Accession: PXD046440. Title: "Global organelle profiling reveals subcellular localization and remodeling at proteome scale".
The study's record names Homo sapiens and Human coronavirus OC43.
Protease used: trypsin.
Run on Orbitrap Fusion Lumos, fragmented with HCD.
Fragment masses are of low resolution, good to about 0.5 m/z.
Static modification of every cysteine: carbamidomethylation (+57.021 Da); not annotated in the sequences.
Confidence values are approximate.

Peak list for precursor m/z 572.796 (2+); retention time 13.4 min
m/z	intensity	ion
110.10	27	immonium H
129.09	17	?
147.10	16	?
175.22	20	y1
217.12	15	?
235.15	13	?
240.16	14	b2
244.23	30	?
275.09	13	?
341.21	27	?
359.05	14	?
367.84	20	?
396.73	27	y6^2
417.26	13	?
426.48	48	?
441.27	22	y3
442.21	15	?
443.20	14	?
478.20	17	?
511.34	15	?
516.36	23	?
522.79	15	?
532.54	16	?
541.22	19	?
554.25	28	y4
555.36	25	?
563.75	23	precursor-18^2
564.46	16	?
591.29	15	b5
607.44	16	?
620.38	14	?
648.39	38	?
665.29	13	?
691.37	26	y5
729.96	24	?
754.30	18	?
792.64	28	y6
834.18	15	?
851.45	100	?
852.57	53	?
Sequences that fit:
#1 (pyro)-QQITHLHER 0.99
Elemental formula: C49H77N17O15; Intensity explained: 25%; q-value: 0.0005; Protein match: Centrosomal protein of 85 kDa-like (CEP85L, Q5SZL2); Protein positions: 383-391; Protein's organism: Homo sapiens; Observed mass: 1143.577 Da